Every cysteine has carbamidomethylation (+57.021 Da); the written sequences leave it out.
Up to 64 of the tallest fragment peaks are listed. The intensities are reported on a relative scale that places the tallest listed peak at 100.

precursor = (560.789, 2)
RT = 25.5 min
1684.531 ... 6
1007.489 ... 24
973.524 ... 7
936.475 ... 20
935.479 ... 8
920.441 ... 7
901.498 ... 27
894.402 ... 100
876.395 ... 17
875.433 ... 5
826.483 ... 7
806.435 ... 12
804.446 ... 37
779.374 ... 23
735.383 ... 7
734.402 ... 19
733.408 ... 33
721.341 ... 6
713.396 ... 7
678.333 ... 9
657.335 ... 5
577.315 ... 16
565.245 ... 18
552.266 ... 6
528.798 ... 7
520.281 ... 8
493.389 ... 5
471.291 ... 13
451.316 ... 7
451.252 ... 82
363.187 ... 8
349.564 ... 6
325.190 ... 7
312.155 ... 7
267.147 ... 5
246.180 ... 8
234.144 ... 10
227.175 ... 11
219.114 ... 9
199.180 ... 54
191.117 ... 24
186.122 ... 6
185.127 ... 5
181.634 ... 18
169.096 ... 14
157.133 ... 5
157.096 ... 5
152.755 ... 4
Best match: LLDTLSDESK 99%
Modifications: none
Elemental formula: C47H81N11O20
Theoretical neutral mass: 1119.5659 Da
Intensity explained: 36%
Bond coverage: 7 of 9
Protein match: eIF-2-alpha kinase activator GCN1 (GCN1, P33892)
Ions assigned:
y8: 894.402
a2: 199.180
y9: 1007.489
y7: 779.374
y5: 565.245
y8-H2O: 876.395
b2: 227.175
y2: 234.144
y6: 678.333
y3: 363.187

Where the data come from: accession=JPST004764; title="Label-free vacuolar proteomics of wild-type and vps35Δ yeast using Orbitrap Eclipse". The sample was taken from Saccharomyces cerevisiae. Conditions of this sample: strain: BY4741; material: isolated vacuoles; genotype: wild type; time: stationary phase. Proteolysis: trypsin. Acquisition: HCD on Orbitrap Eclipse.